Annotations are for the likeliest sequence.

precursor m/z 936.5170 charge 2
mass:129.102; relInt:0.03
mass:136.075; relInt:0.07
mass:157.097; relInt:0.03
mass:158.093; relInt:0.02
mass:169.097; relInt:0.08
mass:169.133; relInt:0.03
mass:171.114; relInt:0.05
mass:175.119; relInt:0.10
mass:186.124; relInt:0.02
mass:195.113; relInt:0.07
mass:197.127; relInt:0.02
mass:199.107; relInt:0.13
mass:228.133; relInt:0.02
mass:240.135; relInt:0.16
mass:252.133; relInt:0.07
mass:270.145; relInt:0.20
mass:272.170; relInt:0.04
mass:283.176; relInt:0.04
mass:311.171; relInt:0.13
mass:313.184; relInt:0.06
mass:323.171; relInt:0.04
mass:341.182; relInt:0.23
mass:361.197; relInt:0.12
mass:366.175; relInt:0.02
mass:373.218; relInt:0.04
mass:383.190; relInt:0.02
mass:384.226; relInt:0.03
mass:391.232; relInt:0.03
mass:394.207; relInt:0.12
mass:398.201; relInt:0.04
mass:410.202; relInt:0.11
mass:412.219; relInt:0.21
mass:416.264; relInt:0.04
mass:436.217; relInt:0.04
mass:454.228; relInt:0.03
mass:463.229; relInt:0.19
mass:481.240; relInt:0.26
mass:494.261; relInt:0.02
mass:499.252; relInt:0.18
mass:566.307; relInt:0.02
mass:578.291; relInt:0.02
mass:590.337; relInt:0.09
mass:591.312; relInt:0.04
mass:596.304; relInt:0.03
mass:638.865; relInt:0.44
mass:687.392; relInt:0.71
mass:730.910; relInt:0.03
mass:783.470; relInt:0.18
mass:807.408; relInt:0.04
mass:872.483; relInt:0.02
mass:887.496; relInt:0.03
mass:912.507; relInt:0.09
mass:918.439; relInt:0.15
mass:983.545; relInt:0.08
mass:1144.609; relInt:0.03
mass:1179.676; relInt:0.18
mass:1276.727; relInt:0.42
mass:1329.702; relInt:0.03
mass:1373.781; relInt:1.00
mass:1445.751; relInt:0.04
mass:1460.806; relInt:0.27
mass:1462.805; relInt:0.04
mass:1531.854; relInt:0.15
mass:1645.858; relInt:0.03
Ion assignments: 175.119 = y1 +R; 272.170 = y2 +P; 373.218 = y3 +T; 783.470 = y7; 912.507 = y8 +E; 983.545 = y9 +A; 1179.676 = y11 +PV; 590.337 = y11++; 1276.727 = y12 +P; 638.865 = y12++; 1373.781 = y13 +P; 687.392 = y13++; 1460.806 = y14 +S; 730.910 = y14++; 1531.854 = y15 +A; 199.107 = b2 +TP; 270.145 = b3 +A; 341.182 = b4 +A; 412.219 = b5 +A; 499.252 = b6 +S; 596.304 = b7 +P; 158.093 = y1-NH3; 252.133 = b3-H2O; 323.171 = b4-H2O; 394.207 = b5-H2O; 481.240 = b6-H2O; 578.291 = b7-H2O; 171.114 = a2; 313.184 = a4; 384.226 = a5; 169.097 = internal-PA; 169.133 = internal-PV-CO; 195.113 = internal-PP; 197.127 = internal-PV; 240.135 = internal-PAA; 311.171 = internal-PAAA; 391.232 = internal-PPPV; 398.201 = internal-PAAAS; 494.261 = internal-PPVAE; 591.312 = internal-PPPVAE
Proposed peptide: TPAAASPPPVAEPTVITPR
Match confidence: confident, 99%
Other possibilities: none
Mods: none
Precursor mass error: +2.2 ppm
Taxon: Myxococcus xanthus

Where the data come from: In terms of species, the sample is from Myxococcus xanthus DK 1622. The enzyme used for digestion was trypsin. Instrument: Q Exactive.